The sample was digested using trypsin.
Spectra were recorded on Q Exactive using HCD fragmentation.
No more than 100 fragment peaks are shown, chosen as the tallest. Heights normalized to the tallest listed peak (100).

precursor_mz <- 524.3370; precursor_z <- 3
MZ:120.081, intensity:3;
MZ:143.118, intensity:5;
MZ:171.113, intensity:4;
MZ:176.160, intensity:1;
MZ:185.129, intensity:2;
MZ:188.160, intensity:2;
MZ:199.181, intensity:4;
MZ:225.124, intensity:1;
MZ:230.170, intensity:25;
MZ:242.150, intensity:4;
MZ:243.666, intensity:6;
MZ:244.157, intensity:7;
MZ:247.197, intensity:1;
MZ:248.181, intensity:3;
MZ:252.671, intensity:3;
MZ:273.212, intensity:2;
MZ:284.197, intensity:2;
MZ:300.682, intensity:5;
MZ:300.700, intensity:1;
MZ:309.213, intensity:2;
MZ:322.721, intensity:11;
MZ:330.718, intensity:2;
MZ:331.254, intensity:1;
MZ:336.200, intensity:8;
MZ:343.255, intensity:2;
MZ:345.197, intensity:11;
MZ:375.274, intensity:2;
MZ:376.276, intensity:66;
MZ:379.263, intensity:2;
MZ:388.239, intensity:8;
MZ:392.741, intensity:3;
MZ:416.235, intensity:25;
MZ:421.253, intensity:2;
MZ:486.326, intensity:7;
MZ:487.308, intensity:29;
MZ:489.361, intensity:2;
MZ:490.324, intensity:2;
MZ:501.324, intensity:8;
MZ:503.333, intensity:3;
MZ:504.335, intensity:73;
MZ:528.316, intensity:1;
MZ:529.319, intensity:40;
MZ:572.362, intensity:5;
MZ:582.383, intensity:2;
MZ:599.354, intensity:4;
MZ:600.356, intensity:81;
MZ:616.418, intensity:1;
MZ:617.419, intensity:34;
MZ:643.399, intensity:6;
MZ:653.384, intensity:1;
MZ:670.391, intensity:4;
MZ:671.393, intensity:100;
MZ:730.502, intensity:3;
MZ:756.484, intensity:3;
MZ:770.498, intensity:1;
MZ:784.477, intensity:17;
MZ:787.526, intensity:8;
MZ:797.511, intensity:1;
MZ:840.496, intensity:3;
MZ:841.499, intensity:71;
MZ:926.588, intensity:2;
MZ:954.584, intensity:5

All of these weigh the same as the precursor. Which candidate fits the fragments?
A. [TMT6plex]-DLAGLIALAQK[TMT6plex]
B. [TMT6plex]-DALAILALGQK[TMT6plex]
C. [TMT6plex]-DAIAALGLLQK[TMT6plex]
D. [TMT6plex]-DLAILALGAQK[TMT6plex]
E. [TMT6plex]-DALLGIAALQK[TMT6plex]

Option: C; peptide: [TMT6plex]-DAIAALGLLQK[TMT6plex]. How many b and y ions does each candidate match? 5 for A, 8 for B, 16 for C, 5 for D and 9 for E.

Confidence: 99%
Fragment ions: 143.12 internal LG-CO; 171.11 internal LG; 185.13 internal AI; 230.17 whole tag; 242.15 internal LQ; 244.16 y2-NH3++; 252.67 y2++; 284.20 internal LGL; 300.70 y3-NH3++; 309.21 y3++; 345.20 b1; 376.28 y1; 388.24 a2; 416.24 b2; 486.33 y7++; 487.31 y2-NH3; 501.32 a3; 504.34 y2; 529.32 b3; 572.36 a4; 600.36 b4; 617.42 y3; 643.40 a5; 653.38 b5-H2O; 671.39 b5; 730.50 y4; 756.48 a6; 770.50 y5-NH3; 784.48 b6; 787.53 y5; 841.50 b7; 926.59 a8; 954.58 b8